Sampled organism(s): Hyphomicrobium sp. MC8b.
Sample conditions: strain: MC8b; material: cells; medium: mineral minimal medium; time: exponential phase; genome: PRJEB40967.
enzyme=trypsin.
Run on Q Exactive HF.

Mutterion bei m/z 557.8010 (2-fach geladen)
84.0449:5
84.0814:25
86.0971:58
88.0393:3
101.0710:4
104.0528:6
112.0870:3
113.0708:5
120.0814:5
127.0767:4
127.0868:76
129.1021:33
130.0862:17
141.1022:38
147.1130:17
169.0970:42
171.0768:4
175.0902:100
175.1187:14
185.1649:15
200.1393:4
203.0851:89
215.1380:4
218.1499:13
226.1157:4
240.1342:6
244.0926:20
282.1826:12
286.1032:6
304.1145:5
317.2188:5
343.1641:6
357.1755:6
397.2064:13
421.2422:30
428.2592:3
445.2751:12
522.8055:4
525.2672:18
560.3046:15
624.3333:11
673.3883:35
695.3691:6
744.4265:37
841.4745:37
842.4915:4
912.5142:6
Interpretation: AMAPALDQVAK, probability 99%
Modified residues: none | Formula: C48H83N13O15S | Calculated monoisotopic mass: 1113.5852 Da | Explained intensity: 82% | Bond coverage: 9 of 10 | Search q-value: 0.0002 | Precursor neutral mass: 1113.587 Da | Order not shown by the fragments: A1-M2
Fragment assignments:
84.0449:5 (immonium Q-NH3)
84.0814:25 (immonium K-NH3)
86.0971:58 (immonium L/I)
88.0393:3 (immonium D)
101.0710:4 (immonium Q)
104.0528:6 (immonium M)
112.0870:3 (?)
113.0708:5 (?)
120.0814:5 (?)
127.0767:4 (?)
127.0868:76 (?)
129.1021:33 (y1-H2O)
130.0862:17 (y1-NH3)
141.1022:38 (int(AP-CO))
147.1130:17 (y1)
169.0970:42 (int(AP))
171.0768:4 (?)
175.0902:100 (a2)
175.1187:14 (?)
185.1649:15 (?)
200.1393:4 (y2-H2O)
203.0851:89 (b2)
215.1380:4 (?)
218.1499:13 (y2)
226.1157:4 (?)
240.1342:6 (int(APA))
244.0926:20 (int(DQ))
282.1826:12 (int(PAL))
286.1032:6 (?)
304.1145:5 (?)
317.2188:5 (y3)
343.1641:6 (int(DQV))
357.1755:6 (int(LDQ))
397.2064:13 (int(PALD))
421.2422:30 (y8++)
428.2592:3 (?)
445.2751:12 (y4)
522.8055:4 (?)
525.2672:18 (int(PALDQ))
560.3046:15 (y5)
624.3333:11 (int(PALDQV))
673.3883:35 (y6)
695.3691:6 (?)
744.4265:37 (y7)
841.4745:37 (y8)
842.4915:4 (?)
912.5142:6 (y9)